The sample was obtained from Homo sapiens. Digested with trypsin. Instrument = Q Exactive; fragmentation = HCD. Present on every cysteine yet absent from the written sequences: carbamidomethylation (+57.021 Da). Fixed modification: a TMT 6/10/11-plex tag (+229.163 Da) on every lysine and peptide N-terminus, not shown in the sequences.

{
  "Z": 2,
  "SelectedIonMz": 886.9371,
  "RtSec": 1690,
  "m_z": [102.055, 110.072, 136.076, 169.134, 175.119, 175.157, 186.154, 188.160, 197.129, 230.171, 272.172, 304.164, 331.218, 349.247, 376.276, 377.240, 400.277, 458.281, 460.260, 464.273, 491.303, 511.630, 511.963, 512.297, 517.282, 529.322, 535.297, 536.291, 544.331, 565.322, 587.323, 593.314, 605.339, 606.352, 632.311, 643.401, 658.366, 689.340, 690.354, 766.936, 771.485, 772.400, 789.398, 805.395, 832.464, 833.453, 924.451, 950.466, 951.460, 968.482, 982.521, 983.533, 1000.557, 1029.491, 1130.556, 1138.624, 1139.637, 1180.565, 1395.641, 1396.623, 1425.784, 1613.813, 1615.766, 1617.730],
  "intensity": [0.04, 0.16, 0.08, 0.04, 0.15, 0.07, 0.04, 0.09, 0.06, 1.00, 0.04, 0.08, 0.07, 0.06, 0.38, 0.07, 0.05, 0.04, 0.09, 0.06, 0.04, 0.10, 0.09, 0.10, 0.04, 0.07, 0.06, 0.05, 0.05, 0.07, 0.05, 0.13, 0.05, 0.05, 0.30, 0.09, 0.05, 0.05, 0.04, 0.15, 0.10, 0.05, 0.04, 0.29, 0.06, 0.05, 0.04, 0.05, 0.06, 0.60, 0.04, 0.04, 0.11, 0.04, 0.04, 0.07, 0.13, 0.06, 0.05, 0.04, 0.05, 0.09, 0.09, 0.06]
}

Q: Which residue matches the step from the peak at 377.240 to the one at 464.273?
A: Peak-to-peak difference 87.033; matches serine (S), residue mass 87.032.

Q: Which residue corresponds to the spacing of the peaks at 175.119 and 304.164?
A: Taking the difference yields 129.045, in agreement with glutamate (E), residue mass 129.043.

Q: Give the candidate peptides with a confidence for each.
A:
* FSEPDPSHTLEER - 99%

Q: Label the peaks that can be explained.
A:
immonium E	102.055
immonium H	110.072
y1	175.119
tag ion	230.171
y2	304.164
a1	349.247
b1	377.240
b2	464.273
a3	565.322
b3	593.314
b5	805.395
y8-H2O	950.466
y8-NH3	951.460
y8	968.482
y10	1180.565
y12	1396.623

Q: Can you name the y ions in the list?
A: y1, y2, y8, y10 and y12.